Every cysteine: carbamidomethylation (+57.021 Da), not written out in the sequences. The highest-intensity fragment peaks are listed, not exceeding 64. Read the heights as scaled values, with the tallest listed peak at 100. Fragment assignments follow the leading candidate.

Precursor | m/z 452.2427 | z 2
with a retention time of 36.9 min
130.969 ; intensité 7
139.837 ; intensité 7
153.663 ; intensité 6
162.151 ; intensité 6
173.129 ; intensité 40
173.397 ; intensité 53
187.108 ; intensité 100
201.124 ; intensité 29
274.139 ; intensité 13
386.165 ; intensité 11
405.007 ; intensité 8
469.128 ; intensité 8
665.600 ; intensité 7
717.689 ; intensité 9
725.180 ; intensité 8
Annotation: y2 +PA 187.108, y3 +S 274.139, b2 +SL 201.124, a2 173.129
Assignment: SLITSGASPA
Est. probability: 75%
Precursor neutral mass: 902.471 Da

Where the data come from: Sample from Ferrimicrobium acidiphilum DSM 19497. Recorded for this sample: run type: fraction series; strain: DSM 19497; material: cells; fraction: basic reverse phase fraction 01. The sample was digested using trypsin. Data were collected with HCD fragmentation on Orbitrap Fusion.